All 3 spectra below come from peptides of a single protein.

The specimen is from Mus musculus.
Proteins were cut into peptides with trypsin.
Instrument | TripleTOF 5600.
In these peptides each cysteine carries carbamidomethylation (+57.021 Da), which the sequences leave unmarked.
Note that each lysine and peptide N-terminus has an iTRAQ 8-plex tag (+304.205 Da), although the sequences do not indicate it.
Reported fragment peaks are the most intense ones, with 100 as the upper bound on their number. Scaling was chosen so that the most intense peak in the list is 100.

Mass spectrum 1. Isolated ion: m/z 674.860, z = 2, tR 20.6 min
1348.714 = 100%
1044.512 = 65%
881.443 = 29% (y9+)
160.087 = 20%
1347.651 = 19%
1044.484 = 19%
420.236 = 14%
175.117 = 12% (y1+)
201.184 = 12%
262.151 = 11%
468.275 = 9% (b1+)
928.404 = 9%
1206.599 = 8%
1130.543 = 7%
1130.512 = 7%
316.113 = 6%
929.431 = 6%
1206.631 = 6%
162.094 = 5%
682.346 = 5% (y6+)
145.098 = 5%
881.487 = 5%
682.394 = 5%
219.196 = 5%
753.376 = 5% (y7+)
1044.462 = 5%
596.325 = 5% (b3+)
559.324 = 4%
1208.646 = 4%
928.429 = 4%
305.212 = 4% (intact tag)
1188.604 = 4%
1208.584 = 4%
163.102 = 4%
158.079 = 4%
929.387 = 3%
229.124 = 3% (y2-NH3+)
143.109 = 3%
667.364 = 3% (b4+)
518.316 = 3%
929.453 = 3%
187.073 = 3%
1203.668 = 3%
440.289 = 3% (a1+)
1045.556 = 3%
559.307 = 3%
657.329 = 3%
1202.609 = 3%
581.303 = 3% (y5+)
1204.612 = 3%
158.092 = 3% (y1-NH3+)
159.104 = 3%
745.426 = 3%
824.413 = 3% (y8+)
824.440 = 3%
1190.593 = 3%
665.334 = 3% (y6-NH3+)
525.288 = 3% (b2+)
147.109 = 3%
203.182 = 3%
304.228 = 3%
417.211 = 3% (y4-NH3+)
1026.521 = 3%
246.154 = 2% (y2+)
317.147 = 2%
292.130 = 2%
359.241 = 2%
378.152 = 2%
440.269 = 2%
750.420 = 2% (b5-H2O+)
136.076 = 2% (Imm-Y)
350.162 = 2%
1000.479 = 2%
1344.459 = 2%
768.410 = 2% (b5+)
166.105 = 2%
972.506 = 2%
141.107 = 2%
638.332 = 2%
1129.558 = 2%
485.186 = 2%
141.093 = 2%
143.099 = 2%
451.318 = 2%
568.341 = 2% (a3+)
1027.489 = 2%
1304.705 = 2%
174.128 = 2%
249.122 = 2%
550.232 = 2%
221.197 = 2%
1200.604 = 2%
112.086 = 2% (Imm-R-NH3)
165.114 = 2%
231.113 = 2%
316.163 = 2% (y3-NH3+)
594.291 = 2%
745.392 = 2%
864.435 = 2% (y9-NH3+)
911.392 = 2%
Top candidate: YGAATFTSAR, 99%

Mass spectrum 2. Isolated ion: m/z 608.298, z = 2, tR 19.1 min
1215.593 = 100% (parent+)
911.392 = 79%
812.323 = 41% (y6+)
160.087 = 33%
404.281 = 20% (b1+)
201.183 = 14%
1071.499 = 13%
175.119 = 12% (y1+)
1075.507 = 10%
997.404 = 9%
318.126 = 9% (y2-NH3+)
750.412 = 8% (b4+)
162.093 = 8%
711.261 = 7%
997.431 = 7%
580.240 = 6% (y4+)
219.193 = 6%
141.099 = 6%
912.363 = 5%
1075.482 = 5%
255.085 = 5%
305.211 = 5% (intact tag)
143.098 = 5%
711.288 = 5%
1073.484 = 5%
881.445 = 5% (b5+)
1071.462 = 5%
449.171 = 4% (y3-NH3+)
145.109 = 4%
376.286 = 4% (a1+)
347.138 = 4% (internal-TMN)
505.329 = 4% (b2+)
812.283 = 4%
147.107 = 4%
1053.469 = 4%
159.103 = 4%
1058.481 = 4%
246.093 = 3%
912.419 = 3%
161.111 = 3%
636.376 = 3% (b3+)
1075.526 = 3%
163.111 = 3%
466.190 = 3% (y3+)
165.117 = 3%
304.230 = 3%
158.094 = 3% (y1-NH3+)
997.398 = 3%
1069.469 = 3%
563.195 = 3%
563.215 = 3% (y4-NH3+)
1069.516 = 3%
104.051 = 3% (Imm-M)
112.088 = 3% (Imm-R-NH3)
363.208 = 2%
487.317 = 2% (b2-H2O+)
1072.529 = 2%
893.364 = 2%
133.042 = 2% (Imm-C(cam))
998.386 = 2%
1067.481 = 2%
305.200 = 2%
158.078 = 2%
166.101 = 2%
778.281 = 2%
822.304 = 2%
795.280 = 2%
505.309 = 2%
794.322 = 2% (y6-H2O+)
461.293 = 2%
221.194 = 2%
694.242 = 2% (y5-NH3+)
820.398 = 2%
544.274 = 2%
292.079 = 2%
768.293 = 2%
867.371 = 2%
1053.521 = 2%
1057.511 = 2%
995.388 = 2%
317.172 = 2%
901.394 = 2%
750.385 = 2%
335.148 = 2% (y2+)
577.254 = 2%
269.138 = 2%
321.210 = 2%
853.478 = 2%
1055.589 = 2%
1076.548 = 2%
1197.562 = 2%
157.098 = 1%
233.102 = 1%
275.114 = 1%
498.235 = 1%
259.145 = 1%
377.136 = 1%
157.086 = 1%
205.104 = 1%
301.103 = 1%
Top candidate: VTMNMCR, 99%

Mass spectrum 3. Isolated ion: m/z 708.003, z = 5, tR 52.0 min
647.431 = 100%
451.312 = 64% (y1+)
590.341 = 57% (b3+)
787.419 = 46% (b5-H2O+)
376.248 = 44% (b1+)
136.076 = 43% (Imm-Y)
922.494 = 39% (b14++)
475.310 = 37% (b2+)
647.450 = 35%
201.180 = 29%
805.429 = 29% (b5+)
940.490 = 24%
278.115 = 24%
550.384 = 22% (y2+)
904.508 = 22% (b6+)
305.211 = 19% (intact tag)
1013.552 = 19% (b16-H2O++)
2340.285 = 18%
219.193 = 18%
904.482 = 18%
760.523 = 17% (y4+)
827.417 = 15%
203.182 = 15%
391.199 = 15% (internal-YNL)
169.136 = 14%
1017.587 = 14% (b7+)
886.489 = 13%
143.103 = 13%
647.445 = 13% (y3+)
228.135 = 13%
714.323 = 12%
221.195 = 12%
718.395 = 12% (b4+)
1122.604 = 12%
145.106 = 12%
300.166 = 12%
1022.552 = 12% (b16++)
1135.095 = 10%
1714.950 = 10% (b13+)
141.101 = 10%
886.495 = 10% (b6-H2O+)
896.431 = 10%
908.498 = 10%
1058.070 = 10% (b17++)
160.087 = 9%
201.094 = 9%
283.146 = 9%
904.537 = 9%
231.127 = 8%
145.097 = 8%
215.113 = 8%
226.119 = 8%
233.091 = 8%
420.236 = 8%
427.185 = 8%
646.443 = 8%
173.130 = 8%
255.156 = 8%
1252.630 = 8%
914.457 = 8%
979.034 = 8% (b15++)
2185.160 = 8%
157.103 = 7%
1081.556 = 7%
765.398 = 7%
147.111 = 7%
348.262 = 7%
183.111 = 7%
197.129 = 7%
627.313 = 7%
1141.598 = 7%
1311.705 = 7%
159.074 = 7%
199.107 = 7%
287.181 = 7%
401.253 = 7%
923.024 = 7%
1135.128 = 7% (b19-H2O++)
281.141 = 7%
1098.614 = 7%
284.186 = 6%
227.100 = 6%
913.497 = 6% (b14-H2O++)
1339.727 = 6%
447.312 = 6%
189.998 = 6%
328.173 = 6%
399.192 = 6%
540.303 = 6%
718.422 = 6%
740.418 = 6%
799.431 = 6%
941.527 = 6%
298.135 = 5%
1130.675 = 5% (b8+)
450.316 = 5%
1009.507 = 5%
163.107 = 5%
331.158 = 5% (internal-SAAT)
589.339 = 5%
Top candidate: AVDQSVLLMRPEAELSAATVYNLLPVK, 99%

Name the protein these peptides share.
Alpha-2-macroglobulin (A2M, Q7SIH1, Bos taurus).